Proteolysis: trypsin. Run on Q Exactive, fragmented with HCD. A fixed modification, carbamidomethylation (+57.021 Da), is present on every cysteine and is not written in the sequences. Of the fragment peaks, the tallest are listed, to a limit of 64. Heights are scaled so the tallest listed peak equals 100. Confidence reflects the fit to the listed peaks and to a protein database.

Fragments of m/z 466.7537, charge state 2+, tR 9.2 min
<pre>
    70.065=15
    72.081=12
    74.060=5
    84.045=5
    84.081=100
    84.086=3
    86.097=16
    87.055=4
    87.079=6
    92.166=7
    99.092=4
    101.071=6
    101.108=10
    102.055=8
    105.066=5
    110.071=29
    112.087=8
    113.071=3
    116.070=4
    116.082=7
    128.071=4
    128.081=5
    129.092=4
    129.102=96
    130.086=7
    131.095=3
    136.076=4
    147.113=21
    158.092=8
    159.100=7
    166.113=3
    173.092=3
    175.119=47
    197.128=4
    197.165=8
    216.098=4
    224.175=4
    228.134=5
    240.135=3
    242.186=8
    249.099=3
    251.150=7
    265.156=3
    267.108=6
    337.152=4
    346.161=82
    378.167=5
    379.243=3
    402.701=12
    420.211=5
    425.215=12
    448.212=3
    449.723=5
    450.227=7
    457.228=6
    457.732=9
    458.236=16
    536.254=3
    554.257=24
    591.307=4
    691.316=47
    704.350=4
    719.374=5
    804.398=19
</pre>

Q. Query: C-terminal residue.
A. R, arginine.

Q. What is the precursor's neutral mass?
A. A neutral mass of 931.493 Da follows from (m/z − 1.00728) × 2.

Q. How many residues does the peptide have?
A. The peptide is 7 residues long.

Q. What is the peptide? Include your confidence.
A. KLHEYSR
Estimated confidence: secure
Next best: none

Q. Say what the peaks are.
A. 84.045 imm. E-H2O | 84.081 imm. K-NH3 | 86.097 imm. L/I | 101.108 a(1) | 102.055 imm. E | 110.071 imm. H | 112.087 imm. R-NH3 | 136.076 imm. Y | 158.092 y(1)-NH3 | 175.119 y(1) | 224.175 b(2)-H2O | 242.186 b(2) | 249.099 internal-HE-H2O | 251.150 internal-LH | 267.108 internal-HE | 346.161 y(5)²⁺ | 379.243 b(3) | 402.701 y(6)²⁺ | 425.215 y(3) | 458.236 p-NH3²⁺ | 554.257 y(4) | 691.316 y(5) | 804.398 y(6)

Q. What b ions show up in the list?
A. b2 and b3.

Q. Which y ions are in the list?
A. y1, y3, y4, y5 and y6.

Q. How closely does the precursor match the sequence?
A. The expected m/z is 466.7511, making the error +5.7 ppm.